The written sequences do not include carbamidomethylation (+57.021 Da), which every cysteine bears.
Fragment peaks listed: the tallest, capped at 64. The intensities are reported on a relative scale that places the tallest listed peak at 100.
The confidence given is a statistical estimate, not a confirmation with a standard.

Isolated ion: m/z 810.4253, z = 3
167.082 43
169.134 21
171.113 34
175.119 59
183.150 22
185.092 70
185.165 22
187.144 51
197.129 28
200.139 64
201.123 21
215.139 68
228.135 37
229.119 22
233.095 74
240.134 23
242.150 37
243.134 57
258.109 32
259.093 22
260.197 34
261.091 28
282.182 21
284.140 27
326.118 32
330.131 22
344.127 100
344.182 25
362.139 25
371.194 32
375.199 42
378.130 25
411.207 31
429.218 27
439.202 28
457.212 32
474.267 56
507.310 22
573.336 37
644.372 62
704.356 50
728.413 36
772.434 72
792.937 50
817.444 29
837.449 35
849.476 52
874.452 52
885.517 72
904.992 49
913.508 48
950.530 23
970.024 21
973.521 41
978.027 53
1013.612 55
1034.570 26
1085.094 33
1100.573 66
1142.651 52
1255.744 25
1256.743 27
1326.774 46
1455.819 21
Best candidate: EMTLEQLEEALEKLQAVVAER (very strong, 99%)
Mods: none
Calculated mass: 2428.2519 Da
Bond coverage: 18 of 20
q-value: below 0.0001
Precursor neutral mass: 2428.254 Da
Order not fixed by the main ion series: E1-M2, A19-E20
Explained peaks: y1+ = 175.119, y3+ = 375.199, y4+ = 474.267, y5+ = 573.336, y6+ = 644.372, y7+ = 772.434, y8+ = 885.517, y9+ = 1013.612, y9++ = 507.310, y10+ = 1142.651, y11+ = 1255.744, y12+ = 1326.774, y13+ = 1455.819, y13++ = 728.413, y14++ = 792.937, y15++ = 849.476, y16++ = 913.508, y17++ = 978.027, y18++ = 1034.570, y19++ = 1085.094, b2+ = 261.091, b3+ = 362.139, y16-NH3++ = 904.992, b3-H2O+ = 344.127, b4-H2O+ = 457.212, a2+ = 233.095, int(AV) = 171.113, int(TL-CO) = 187.144, int(TL-H2O) = 197.129, int(TL) = 215.139, int(QL) = 242.150, int(LE) = 243.134, int(EQ) = 258.109, int(EE) = 259.093, int(EEA) = 330.131, int(TLE) = 344.182, int(LEQ) = 371.194, y11+ iso1 = 1256.743

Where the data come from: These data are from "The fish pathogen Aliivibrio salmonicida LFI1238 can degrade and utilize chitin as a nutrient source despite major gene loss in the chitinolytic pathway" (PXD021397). Source species: Aliivibrio salmonicida LFI1238. Protease: trypsin. Recorded with HCD fragmentation (instrument: Q Exactive).